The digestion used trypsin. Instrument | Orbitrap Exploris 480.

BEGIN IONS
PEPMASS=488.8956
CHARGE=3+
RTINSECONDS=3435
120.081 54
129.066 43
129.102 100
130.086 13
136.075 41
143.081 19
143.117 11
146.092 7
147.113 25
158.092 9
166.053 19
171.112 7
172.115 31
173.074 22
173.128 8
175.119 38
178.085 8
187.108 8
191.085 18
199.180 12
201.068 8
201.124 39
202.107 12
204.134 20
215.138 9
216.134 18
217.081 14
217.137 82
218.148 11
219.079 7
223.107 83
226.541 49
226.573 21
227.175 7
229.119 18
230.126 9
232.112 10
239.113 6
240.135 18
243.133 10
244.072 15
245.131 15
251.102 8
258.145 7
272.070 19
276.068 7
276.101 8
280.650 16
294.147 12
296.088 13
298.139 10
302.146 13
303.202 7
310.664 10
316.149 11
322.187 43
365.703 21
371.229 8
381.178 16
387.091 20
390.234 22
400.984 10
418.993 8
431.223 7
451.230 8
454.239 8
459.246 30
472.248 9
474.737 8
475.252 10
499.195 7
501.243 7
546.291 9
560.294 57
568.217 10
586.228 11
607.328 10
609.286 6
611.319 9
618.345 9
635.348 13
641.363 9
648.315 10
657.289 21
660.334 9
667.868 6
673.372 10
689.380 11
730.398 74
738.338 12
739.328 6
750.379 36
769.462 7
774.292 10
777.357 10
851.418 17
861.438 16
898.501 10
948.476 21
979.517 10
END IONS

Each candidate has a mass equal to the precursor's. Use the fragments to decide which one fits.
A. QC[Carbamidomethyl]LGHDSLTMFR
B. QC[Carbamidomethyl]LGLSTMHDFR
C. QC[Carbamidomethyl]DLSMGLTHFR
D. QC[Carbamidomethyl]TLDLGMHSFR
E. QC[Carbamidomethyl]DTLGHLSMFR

QC[Carbamidomethyl]DLSMGLTHFR, labeled C. Count the b and y ions that match: 2 for A, 2 for B, 13 for C, 2 for D and 2 for E.

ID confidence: firm
Explained peaks:
- y1, 175.119
- y2, 322.187
- y3, 459.246
- y3(2+), 230.126
- y4, 560.294
- y4(2+), 280.650
- y5, 673.372
- y6, 730.398
- y6(2+), 365.703
- y7, 861.438
- y7(2+), 431.223
- y8, 948.476
- y8(2+), 474.737
- y1-NH3, 158.092
- b2-NH3, 272.070
- b4-H2O, 499.195
- b5-H2O, 586.228
- b7-H2O, 774.292
- internal-SMG, 276.101
- internal-DLS-H2O, 298.139
- internal-DLS, 316.149
- F immonium, 120.081